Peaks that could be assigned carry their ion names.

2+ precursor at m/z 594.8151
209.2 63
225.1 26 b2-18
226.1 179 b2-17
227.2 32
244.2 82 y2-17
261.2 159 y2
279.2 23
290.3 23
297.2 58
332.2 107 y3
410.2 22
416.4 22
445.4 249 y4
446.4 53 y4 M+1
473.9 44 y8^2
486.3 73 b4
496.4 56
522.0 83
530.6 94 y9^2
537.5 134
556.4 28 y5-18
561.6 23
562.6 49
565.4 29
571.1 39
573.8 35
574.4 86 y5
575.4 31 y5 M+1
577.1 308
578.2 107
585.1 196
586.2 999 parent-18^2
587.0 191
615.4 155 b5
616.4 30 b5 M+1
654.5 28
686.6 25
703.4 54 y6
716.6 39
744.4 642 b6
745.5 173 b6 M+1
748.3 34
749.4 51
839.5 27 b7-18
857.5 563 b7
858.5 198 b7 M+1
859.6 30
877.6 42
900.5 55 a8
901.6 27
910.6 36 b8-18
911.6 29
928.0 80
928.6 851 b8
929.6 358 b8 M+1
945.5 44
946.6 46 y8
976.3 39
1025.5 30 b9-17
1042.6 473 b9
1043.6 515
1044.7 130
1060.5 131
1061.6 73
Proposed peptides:
1) [+42.0106]-SLSREELANK, 99%
PTMs: acetylation on the N-terminus; Calculated monoisotopic mass: 1187.6146 Da; Precursor error: +0.9 ppm; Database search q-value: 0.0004; From protein: 14-3-3 protein zeta (CGI_10014966, K1P9N7); Protein positions: 2-11

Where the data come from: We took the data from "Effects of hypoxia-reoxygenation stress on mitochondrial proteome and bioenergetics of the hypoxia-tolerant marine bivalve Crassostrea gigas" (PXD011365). Sample from Magallana gigas. Experimental condition: material: gill mitochondria. Digest: trypsin. Fragmentation was done with CID. Expect fragment mass errors of up to 0.5 m/z.